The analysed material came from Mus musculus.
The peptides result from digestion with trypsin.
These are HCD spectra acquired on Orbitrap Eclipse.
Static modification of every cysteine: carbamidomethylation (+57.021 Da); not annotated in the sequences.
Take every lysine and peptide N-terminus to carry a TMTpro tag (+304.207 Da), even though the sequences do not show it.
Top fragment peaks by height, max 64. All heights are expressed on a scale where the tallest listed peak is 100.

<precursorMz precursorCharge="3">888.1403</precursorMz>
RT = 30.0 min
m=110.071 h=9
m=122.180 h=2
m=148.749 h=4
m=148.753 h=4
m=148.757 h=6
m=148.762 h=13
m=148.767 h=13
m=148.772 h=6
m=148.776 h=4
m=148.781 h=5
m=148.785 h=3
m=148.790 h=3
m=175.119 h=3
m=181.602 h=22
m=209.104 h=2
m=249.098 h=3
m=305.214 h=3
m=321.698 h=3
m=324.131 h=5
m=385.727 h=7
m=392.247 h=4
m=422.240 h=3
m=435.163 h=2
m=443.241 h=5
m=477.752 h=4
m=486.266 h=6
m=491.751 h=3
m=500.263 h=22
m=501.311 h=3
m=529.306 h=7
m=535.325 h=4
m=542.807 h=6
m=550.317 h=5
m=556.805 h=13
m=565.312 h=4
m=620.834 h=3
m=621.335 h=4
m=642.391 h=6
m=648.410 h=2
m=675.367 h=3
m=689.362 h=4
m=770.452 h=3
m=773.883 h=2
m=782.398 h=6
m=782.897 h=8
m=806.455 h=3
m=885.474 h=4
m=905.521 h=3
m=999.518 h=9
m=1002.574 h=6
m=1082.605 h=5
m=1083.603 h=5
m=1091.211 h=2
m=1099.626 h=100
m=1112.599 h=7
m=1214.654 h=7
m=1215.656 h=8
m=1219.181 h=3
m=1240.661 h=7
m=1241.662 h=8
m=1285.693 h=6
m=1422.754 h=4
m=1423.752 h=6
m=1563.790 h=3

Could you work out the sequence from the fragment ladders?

The precursor's neutral mass is 2661.399 Da, given m/z 888.1403 and charge 3+.

The y-ion series, read from the C-terminus, with a start of 19.018 (water plus a proton):
y1 175.119: +156.101 = R
y ion 565.312: +390.193 = a stretch that the mass alone does not identify
y ion 806.455: +241.143 = a gap, perhaps L/I + Q
y ion 905.521: +99.066 = V
y ion 1002.574: +97.053 = P
y ion 1099.626: +97.052 = P
y ion 1214.654: +115.028 = D
y ion 1285.693: +71.039 = A
y ion 1422.754: +137.061 = H
Final y -> MH+: 1239.65 = a stretch that the mass alone does not identify

b series | from N-terminus | start H+ (1.007):
b1 392.247: +391.240 = S with the terminal +304.21
b2 529.306: +137.059 = H
b3 642.391: +113.085 = L/I
b4 770.452: +128.061 = Q
b5 885.474: +115.022 = D
b6 999.518: +114.044 = N
b7 1112.599: +113.081 = L/I
b8 1240.661: +128.062 = Q
b ion 1563.790: +323.129 = a gap, perhaps H + W

Partial sequence: SHLQDNLQHADPPV<gap 241.143><gap 390.193>R. L is written for L/I.

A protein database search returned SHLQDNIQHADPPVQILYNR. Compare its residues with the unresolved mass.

QI weighs 241.143, for the gap of 241.143.
LYN weighs 390.190, for the gap of 390.193.
Calculated mass 2661.395 Da; observed 2661.399 Da.

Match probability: 99%
Peak identities:
175.119: y1
565.312: y4
806.455: y6
905.521: y7
1002.574: y8
1099.626: y9
550.317: y9++
1214.654: y10
1285.693: y11
1422.754: y12
392.247: b1
529.306: b2
642.391: b3
321.698: b3++
770.452: b4
385.727: b4++
885.474: b5
443.241: b5++
999.518: b6
500.263: b6++
1112.599: b7
556.805: b7++
1240.661: b8
620.834: b8++
689.362: b9++
1563.790: b11
782.398: b11++
1082.605: y9-NH3
491.751: b6-NH3++
773.883: b11-NH3++
501.311: a2
209.104: int HA
324.131: int HAD
422.240: int PPVQ
535.325: int PPVQI
648.410: int PPVQIL
110.071: immonium H
305.214: tag ion
621.335: b8++ isotope
782.897: b11++ isotope
1083.603: y9-NH3 isotope
1215.656: y10 isotope
1241.662: b8 isotope
1423.752: y12 isotope